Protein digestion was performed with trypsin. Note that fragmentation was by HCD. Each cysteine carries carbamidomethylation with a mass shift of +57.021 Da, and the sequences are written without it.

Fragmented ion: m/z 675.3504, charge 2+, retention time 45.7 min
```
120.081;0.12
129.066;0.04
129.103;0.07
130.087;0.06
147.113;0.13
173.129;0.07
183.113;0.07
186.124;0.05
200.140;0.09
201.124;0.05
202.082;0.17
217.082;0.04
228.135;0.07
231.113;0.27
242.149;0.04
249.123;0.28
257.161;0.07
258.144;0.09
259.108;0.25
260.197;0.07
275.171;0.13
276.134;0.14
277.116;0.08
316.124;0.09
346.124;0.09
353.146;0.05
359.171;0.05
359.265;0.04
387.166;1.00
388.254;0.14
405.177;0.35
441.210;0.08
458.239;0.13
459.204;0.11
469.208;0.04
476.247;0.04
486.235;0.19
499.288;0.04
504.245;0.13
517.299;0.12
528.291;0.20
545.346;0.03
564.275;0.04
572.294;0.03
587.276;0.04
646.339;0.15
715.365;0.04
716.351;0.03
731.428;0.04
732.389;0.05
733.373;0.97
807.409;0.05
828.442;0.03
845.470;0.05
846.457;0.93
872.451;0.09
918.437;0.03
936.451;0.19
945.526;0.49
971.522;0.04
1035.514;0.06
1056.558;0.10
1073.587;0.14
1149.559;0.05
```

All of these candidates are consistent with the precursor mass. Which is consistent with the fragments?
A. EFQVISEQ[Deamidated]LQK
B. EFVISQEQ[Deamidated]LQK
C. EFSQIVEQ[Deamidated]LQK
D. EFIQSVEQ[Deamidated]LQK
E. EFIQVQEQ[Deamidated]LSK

Final answer: A, EFQVISEQ[Deamidated]LQK.

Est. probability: 0.99
Fragment matches:
147.11  y1
275.17  y2
388.25  y3
517.30  y4
646.34  y5
733.37  y6
846.46  y7
945.53  y8
1073.59  y9
277.12  b2
405.18  b3
504.25  b4
129.10  y1-H2O
130.09  y1-NH3
257.16  y2-H2O
258.14  y2-NH3
499.29  y4-H2O
715.37  y6-H2O
716.35  y6-NH3
828.44  y7-H2O
1056.56  y9-NH3
528.29  y9-H2O(2+)
259.11  b2-H2O
387.17  b3-H2O
486.24  b4-H2O
249.12  a2
476.25  a4
173.13  int IS-CO
183.11  int IS-H2O
200.14  int QV-CO
201.12  int IS
217.08  int SE
228.14  int QV
242.15  int LQ
276.13  int FQ
346.12  int SEQ[Deamidated]
120.08  imm(F)